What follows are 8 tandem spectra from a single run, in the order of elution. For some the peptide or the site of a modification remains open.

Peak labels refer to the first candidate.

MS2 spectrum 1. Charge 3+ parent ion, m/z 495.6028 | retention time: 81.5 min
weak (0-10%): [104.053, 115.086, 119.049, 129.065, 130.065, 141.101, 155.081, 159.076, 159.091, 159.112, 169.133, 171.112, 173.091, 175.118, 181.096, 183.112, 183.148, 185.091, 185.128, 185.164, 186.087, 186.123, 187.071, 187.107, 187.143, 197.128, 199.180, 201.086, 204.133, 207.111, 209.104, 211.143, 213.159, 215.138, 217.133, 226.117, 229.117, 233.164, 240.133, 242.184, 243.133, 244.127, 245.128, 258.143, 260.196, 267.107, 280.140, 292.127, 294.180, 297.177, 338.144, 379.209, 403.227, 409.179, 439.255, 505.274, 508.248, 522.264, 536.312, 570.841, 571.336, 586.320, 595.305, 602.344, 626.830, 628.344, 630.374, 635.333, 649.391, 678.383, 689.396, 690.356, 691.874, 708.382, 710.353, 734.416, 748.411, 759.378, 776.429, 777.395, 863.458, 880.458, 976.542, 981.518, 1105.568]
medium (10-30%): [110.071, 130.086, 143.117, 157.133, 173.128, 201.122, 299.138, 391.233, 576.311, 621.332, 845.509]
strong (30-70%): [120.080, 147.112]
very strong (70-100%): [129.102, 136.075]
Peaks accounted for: y1 147.11 | y2 294.18 | y3 391.23 | y4 505.27 | y5 576.31 | y6 689.40 | y7 776.43 | y8 863.46 | y9 976.54 | b2 171.11 | b4 379.21 | b5 508.25 | b6 621.33 | y1-H2O 129.10 | y1-NH3 130.09 | b7-H2O 690.36 | a2 143.12 | int. AAH 280.14 | int. AHE 338.14 | int. AAHE 409.18 | immonium H 110.07 | immonium F 120.08
Likeliest peptide: VAAHELSSLANPFK as its M+1 isotope (99%)
Share of listed intensity explained: 40%
Backbone bonds with an ion: 11 of 13
Neutral mass: 1483.787 Da (M+1 peak)

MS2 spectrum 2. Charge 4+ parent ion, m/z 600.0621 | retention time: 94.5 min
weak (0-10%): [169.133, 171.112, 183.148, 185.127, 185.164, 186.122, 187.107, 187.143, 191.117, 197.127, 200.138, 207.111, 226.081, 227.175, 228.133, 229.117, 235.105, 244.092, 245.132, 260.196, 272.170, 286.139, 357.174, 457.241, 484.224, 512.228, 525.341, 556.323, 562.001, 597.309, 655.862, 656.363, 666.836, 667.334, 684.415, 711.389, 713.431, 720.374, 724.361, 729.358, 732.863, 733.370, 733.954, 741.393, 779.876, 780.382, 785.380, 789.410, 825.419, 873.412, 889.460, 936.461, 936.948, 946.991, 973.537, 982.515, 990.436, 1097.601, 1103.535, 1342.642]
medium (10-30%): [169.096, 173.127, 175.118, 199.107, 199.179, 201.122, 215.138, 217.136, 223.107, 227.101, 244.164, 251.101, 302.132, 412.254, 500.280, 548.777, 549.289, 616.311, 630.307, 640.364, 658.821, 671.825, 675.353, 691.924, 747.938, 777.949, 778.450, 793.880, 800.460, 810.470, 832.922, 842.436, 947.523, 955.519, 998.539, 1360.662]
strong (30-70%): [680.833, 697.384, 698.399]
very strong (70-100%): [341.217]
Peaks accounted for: y2 244.16 | y3 341.22 | y3²⁺ 171.11 | y4 412.25 | y5 525.34 | y6 640.36 | y7 697.38 | y8 810.47 | b4 484.22 | b5 597.31 | b7 825.42 | b9²⁺ 548.78 | b10²⁺ 630.31 | b11 1360.66 | b11²⁺ 680.83 | b12²⁺ 729.36 | b13²⁺ 793.88 | b11-H2O 1342.64 | b11-H2O²⁺ 671.83 | a2 191.12 | int. IGD 286.14 | int. GDIA 357.17
Likeliest peptide: FAQHLLDRDYTPQ[+0.9840]IGDIAPPK as its M+1 isotope (90%)
Share of listed intensity explained: 34%
Backbone bonds with an ion: 14 of 20
Neutral mass: 2396.219 Da (M+1 peak)

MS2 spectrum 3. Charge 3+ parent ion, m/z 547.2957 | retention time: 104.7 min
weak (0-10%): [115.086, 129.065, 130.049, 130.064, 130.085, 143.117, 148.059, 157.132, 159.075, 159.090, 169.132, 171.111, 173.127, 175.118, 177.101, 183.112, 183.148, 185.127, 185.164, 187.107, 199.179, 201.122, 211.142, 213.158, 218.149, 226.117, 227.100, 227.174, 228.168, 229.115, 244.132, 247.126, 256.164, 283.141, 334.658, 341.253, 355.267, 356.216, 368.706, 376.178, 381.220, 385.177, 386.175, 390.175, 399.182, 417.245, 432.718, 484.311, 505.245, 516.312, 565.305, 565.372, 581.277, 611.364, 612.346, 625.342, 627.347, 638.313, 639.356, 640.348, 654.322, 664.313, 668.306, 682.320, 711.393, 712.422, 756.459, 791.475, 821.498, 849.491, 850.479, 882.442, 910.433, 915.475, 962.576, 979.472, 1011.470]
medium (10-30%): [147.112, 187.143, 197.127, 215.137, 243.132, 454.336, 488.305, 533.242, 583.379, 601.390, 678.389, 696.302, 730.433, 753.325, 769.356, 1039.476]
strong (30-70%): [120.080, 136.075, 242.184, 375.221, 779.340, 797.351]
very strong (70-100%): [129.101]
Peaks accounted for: y1 148.06 | y2 247.13 | y3 375.22 | y4 488.31 | y5 601.39 | y6 730.43 | b3 386.18 | b4 533.24 | b5 696.30 | b6 797.35 | b6²⁺ 399.18 | b7 910.43 | b8 1039.48 | y1-H2O 130.05 | y2-H2O 229.12 | y5-H2O 583.38 | y6-H2O 712.42 | b6-H2O 779.34 | b6-H2O²⁺ 390.18 | a4 505.25 | a5 668.31 | a6 769.36 | a7 882.44 | int. LKV 341.25 | int. ILK 355.27 | int. IEI 356.22 | int. ILKV 454.34 | int. EILK 484.31 | int. NRFY 581.28 | immonium F 120.08 | immonium Y 136.08
Likeliest peptide: N[+0.9840]NRFYTIEILKVE (80%); or NN[+0.9840]RFYTIEILKVE (20%)
The site of the modification is ambiguous.
Neutral mass: 1638.865 Da

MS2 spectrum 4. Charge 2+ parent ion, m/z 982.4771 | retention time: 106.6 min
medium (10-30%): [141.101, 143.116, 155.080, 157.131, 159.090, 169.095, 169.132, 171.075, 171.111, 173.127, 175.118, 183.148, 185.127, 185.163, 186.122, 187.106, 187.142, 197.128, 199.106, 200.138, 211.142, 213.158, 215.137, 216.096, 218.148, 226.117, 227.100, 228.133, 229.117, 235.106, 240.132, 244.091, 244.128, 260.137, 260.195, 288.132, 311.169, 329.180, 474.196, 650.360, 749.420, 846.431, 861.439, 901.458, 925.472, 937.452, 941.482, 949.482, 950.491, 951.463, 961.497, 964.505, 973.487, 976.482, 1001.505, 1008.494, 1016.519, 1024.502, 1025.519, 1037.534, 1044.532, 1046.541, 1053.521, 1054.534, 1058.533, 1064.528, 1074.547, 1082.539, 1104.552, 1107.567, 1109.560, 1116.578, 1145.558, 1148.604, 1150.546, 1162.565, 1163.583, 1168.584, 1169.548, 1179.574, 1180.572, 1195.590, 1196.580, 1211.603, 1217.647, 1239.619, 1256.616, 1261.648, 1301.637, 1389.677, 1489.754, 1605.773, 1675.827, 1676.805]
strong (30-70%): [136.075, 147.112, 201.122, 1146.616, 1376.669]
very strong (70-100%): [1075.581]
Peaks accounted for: y1 175.12 | y6 650.36 | y7 749.42 | y10 1075.58 | y11 1146.62 | y12 1261.65 | y13 1376.67 | y14 1489.75 | y16 1675.83 | b2 288.13 | b4 474.20 | y9-NH3 961.50 | a2 260.14 | int. VAG 228.13 | int. QTV-H2O 311.17 | int. QTV 329.18 | immonium Y 136.08 | immonium W 159.09
Likeliest peptide: TWADLDDAPQTVAGAYLR as its M+1 isotope (90%)
Share of listed intensity explained: 30%
Backbone bonds with an ion: 9 of 17
Neutral mass: 1962.940 Da (M+1 peak)

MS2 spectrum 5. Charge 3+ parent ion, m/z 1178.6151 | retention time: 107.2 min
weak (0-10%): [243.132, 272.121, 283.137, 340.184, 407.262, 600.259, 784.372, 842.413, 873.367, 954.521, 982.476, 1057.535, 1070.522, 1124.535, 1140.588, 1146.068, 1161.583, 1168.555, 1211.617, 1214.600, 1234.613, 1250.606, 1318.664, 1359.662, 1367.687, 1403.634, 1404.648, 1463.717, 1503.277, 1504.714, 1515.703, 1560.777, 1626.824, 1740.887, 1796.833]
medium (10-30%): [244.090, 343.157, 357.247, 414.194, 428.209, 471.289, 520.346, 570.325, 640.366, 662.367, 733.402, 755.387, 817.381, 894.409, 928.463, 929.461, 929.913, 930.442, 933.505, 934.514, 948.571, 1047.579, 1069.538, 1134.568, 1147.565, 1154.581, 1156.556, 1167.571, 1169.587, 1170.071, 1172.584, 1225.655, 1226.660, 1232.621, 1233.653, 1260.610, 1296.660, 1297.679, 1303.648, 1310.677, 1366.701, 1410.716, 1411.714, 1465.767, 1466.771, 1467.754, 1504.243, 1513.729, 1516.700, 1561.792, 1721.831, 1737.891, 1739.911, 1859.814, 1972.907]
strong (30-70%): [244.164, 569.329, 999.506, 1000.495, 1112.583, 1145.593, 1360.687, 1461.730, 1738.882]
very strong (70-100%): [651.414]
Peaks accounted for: y2 244.16 | y3 357.25 | y5 569.33 | y6 640.37 | y7 755.39 | y8 842.41 | y9 929.46 | y10 1000.50 | y12 1226.66 | y13 1297.68 | y14 1411.71 | y16 1626.82 | y29²⁺ 1467.75 | y30²⁺ 1503.28 | b4 428.21 | b8 784.37 | b11 1154.58 | b13 1366.70 | b14 1465.77 | b14²⁺ 733.40 | b17 1737.89 | y10-H2O 982.48 | int. NPA 283.14 | int. NEV 343.16 | int. NEVA 414.19 | b14 isotope 1466.77 | b17 isotope 1738.88
Likeliest peptide: ALNEVAADDVRVLVTGNPANTNALIASSN[+0.9840]APDIPK as its M+2 isotope (70%); or ALNEVAADDVRVLVTGNPANTN[+0.9840]ALIASSNAPDIPK as its M+2 isotope (10%)
Neutral mass: 3532.823 Da (M+2 peak)

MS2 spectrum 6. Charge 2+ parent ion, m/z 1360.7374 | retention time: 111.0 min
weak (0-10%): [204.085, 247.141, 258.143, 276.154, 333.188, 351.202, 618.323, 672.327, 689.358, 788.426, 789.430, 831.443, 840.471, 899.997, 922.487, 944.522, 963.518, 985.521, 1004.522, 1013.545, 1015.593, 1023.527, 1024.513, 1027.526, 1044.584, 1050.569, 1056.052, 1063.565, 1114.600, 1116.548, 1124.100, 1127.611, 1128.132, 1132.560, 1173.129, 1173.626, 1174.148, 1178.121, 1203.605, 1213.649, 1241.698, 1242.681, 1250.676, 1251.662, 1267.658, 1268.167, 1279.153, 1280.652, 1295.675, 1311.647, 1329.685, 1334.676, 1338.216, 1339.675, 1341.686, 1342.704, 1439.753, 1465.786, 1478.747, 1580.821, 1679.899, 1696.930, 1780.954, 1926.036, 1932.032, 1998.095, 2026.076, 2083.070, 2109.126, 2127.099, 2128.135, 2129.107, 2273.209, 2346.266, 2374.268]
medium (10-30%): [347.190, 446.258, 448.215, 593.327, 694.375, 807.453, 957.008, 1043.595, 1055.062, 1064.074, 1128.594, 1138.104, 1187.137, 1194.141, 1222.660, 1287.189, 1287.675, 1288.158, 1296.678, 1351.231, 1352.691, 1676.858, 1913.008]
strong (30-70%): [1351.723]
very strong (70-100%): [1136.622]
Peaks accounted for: y2 276.15 | y3 347.19 | y4 446.26 | y5 593.33 | y6 694.38 | y7 807.45 | y8 922.49 | y9 1023.53 | y10 1136.62 | y12 1280.65 | y14 1478.75 | y16 1676.86 | y18 1932.03 | y23²⁺ 1194.14 | y24²⁺ 1267.66 | b3 333.19 | b4 448.22 | b6 618.32 | b7 689.36 | b8 788.43 | b9 944.52 | b10 1043.60 | b12 1241.70 | b17 1696.93 | b19 1913.01 | b19²⁺ 957.01 | b20 2026.08 | b20²⁺ 1013.55 | b21 2127.10 | b21²⁺ 1064.07 | b23²⁺ 1187.14 | b24²⁺ 1222.66 | b25²⁺ 1287.19 | y2-H2O 258.14 | y7-H2O 789.43 | y22-H2O²⁺ 1127.61 | y22-NH3²⁺ 1128.13 | b7-NH3 672.33 | b17-NH3 1679.90 | b17-NH3²⁺ 840.47 | b18-NH3 1780.95 | b20-H2O²⁺ 1004.52 | b21-H2O 2109.13 | b21-H2O²⁺ 1055.06 | b22-H2O²⁺ 1128.59 | b23-H2O²⁺ 1178.12 | b24-H2O²⁺ 1213.65 | a10 1015.59 | a20 1998.10 | parent-H2O²⁺ 1351.23 | parent-NH3²⁺ 1351.72 | int. FV 247.14 | y24²⁺ isotope 1268.17
Likeliest peptide: GKFDGLAVRVPTPTGSLTDLTFVAEK as its M+1 isotope (99%)
Share of listed intensity explained: 69%
Backbone bonds with an ion: 20 of 25
Neutral mass: 2719.460 Da (M+1 peak)

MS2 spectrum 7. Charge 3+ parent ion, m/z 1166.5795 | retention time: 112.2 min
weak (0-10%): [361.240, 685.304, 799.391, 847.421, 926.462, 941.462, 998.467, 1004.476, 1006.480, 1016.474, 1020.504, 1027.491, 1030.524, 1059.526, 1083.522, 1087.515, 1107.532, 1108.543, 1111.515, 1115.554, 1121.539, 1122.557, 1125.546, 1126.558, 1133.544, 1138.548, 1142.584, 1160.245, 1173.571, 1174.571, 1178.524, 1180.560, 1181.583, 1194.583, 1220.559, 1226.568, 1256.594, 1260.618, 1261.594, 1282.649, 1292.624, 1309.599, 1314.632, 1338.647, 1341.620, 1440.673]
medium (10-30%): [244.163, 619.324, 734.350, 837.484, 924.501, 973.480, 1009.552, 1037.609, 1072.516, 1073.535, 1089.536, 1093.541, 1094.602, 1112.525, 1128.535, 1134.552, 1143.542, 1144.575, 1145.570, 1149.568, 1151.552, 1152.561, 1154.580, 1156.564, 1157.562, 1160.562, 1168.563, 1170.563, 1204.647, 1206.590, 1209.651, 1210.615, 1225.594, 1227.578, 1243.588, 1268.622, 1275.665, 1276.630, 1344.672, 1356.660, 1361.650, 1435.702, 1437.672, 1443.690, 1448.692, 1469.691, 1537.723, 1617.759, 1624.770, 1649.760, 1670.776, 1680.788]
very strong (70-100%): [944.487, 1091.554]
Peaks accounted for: y3 361.24 | y5 619.32 | y6 734.35 | y7 847.42 | y8 944.49 | y9 1091.55 | y10 1204.65 | y11 1275.67 | y12 1435.70 | y15 1680.79 | y18²⁺ 1027.49 | b9 924.50 | b10 1037.61 | b11 1094.60 | b24²⁺ 1276.63 | y8-H2O 926.46 | y9-H2O 1073.54 | b13-NH3 1338.65 | b23-NH3²⁺ 1194.58 | parent-CH4SO³⁺ 1144.58 | parent-NH3³⁺ 1160.25
Likeliest peptide: SIPLANRATIGNM[+15.9949]SPEFGSTC[+57.0215]AIFPIDEETIK as its M+2 isotope (45%); or SIPLANRATIGN[+0.9840]M[+15.9949]SPEFGSTC[+57.0215]AIFPIDEETIK as its M+1 isotope (40%)
A deamidated peptide is hard to tell from a heavier isotope of the unmodified one.
Neutral mass: 3496.717 Da (M+2 peak)

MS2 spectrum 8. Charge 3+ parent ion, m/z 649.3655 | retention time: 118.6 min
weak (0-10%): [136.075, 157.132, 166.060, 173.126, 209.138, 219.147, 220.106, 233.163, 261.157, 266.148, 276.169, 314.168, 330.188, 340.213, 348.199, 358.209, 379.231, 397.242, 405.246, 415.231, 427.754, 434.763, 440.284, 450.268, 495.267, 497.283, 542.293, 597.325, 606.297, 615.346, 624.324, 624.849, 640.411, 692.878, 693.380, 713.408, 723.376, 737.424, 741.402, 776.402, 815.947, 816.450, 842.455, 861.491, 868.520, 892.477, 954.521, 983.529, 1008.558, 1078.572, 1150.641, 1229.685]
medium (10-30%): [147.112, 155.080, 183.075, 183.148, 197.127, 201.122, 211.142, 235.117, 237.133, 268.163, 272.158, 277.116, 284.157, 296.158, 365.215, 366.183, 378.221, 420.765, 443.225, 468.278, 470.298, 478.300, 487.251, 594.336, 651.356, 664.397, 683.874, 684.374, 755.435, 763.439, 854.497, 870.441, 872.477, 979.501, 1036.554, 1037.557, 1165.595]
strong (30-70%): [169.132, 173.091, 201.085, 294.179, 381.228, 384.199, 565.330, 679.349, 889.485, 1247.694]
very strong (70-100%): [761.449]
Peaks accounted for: y1 147.11 | y2 294.18 | y3 365.22 | y4 478.30 | y5 565.33 | y6 664.40 | y7 761.45 | y7²⁺ 381.23 | y9 1037.56 | y10 1150.64 | y11 1247.69 | y12²⁺ 692.88 | y14²⁺ 815.95 | b2 201.09 | b3 314.17 | y2-H2O 276.17 | y8-H2O 872.48 | y11-H2O 1229.69 | y11-H2O²⁺ 615.35 | y12-H2O²⁺ 683.87 | b2-H2O 183.08 | b3-H2O 296.16 | b4-H2O 443.23 | b5-H2O 542.29 | b6-H2O 679.35 | b7-H2O 776.40 | b8-H2O 889.49 | b9-H2O 1036.55 | b10-H2O 1165.60 | a2 173.09 | int. PV-CO 169.13 | int. SL-CO 173.13 | int. PL-CO 183.15 | int. PV 197.13 | int. SL 201.12 | int. VH-CO 209.14 | int. PL 211.14 | int. IF-CO 233.16 | int. HP 235.12 | int. VH 237.13 | int. IF 261.16 | int. PVS-H2O 266.15 | int. SLA 272.16 | int. FQ[+0.9840] 277.12 | int. PVS 284.16 | int. HPL 348.20 | int. PLF 358.21 | int. FVH 384.20 | int. PVSL 397.24 | int. PVSLA 468.28 | int. PLFQ[+0.9840] 487.25 | int. HPLF 495.27 | int. IFVH 497.28 | y12-H2O²⁺ isotope 684.37 | y12²⁺ isotope 693.38 | y14²⁺ isotope 816.45
Likeliest peptide: EAIFVHPLFQ[+0.9840]PVSLAFK as its M+2 isotope (90%)
Share of listed intensity explained: 72%
Backbone bonds with an ion: 13 of 16
Neutral mass: 1945.075 Da (M+2 peak)

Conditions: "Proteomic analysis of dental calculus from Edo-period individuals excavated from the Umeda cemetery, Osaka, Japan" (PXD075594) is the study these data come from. Sample conditions: organism: Homo sapiens; material: dental calculus (archaeological). The protease here was trypsin. Precursors were fragmented using HCD; instrument: Q Exactive Plus.